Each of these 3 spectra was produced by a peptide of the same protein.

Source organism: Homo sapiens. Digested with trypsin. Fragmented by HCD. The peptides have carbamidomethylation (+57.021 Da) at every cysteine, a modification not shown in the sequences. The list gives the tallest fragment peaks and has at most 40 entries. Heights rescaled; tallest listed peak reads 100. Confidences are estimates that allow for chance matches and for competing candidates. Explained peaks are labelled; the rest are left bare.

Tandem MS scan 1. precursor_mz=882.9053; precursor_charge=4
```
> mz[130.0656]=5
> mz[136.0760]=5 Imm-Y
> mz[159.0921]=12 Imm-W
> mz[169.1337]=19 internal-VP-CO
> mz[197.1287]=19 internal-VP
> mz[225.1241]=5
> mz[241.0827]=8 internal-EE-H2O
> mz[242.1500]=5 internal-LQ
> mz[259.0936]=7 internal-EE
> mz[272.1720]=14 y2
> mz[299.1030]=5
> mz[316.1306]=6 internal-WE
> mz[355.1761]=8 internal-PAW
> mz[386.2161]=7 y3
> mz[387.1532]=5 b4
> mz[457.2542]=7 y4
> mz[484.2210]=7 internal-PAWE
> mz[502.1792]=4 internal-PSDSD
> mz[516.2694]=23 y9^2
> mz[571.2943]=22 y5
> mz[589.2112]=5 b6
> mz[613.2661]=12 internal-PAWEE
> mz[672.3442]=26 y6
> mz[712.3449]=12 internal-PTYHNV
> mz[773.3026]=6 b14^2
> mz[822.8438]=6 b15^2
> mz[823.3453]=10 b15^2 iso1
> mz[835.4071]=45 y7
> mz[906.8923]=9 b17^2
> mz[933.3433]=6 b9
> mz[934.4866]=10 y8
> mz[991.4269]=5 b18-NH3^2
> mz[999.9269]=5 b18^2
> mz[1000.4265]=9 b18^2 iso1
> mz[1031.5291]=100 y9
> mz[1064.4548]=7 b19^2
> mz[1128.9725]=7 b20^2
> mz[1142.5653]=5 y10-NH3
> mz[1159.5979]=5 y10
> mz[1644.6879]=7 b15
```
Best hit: SPSDSDSQEPTYHNVPAWEELQPVYTNANPR - 99%

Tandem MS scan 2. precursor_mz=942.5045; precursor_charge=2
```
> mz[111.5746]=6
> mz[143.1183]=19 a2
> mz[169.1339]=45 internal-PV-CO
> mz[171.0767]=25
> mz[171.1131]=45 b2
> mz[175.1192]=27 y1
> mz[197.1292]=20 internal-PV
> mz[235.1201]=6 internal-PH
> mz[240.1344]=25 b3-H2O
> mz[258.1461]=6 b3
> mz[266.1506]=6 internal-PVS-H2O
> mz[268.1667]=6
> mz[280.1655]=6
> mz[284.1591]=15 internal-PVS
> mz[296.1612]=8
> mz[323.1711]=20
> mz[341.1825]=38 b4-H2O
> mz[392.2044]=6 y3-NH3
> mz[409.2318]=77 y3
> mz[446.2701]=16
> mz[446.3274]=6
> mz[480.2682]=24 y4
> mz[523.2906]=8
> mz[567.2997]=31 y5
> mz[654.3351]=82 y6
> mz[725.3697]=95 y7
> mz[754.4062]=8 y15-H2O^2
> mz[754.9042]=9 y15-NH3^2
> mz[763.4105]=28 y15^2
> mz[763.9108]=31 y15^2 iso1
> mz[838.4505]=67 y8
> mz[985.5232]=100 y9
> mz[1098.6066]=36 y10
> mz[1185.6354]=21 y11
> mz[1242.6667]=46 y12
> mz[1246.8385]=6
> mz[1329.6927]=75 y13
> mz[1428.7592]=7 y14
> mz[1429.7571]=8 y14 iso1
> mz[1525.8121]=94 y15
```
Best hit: VASTPVSGSLFLASSAPHR - 99%

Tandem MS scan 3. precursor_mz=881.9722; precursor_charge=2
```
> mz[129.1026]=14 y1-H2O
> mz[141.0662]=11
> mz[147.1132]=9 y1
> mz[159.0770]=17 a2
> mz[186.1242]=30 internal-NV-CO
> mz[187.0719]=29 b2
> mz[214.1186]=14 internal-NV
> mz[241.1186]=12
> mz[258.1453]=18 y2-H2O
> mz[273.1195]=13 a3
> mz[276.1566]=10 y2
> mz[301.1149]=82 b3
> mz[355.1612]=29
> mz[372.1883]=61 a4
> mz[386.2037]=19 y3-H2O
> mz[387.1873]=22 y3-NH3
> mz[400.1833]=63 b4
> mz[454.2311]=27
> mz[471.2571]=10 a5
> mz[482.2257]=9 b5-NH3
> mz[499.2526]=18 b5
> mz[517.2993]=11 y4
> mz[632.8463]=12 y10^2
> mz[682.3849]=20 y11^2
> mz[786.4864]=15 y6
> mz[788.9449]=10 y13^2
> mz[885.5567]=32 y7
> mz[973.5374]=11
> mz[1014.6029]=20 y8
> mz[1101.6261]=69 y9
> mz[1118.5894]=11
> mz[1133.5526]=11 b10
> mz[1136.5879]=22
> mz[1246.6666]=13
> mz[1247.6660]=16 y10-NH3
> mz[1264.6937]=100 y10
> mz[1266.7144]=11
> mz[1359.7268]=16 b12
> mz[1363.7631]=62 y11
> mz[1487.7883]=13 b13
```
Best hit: GENVVYSEVRIIQEK - 99%

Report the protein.
Fc receptor-like protein 5 (FCRL5, Q96RD9).

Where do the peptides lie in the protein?
SPSDSDSQEPTYHNVPAWEELQPVYTNANPR (888-918), GENVVYSEVRIIQEK (919-933), VASTPVSGSLFLASSAPHR (959-977).

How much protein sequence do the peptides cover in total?
The peptides cover 65 of the 977 residues, i.e. 7%.